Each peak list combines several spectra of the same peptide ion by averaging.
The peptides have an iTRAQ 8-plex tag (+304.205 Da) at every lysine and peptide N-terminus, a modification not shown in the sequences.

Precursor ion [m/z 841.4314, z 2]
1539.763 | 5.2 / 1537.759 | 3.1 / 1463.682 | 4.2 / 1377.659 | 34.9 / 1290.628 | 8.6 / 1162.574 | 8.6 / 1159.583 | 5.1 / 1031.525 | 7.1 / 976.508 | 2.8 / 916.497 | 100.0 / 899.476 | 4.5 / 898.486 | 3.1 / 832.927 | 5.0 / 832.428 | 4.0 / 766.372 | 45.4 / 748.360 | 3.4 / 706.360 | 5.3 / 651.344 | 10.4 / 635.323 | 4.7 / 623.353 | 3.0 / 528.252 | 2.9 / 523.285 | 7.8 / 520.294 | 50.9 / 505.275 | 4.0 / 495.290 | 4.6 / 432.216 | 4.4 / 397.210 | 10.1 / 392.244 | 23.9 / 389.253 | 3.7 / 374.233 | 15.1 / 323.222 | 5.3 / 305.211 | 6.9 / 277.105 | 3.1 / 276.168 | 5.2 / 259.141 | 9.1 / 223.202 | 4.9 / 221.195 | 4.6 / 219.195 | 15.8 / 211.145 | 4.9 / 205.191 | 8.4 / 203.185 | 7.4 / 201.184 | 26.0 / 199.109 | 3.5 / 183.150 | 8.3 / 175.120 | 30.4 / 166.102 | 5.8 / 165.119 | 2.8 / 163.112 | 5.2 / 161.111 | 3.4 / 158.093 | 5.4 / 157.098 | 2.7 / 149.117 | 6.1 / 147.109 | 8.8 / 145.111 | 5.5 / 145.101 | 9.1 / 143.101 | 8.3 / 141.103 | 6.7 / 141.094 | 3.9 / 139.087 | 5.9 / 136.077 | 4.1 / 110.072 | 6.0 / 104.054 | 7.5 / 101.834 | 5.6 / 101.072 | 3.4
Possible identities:
* SMQDPIADMLTR (high, 99%)
Chemical formula: C63[13C]7H120N19[15N]O23S2; Matched intensity: 63%; Cleavages seen: 10 of 11
Peak annotations: 916.497 (y8), 520.294 (y4), 766.372 (b4), 175.120 (y1), 392.244 (b1), 651.344 (b3), 397.210 (internal-DPIA), 259.141 (y2-NH3), 1162.574 (b8), 1290.628 (y11), 183.150 (internal-PI-CO), 523.285 (b2), 104.054 (immonium M), 1031.525 (y9), 305.211 (cleaved tag), 158.093 (y1-NH3), 706.360 (y6), 276.168 (y2), 1159.583 (y10), 832.927 (p-NH3++), 211.145 (internal-PI), 635.323 (y5), 495.290 (a2), 899.476 (y8-NH3), 832.428 (p-H2O++), 505.275 (b2-H2O), 389.253 (y3), 101.072 (immonium Q), 748.360 (b4-H2O), 898.486 (y8-H2O), 623.353 (a3), 528.252 (internal-PIADM), 976.508 (b6)

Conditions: Derived from Escherichia coli. Method used for fragmentation: HCD.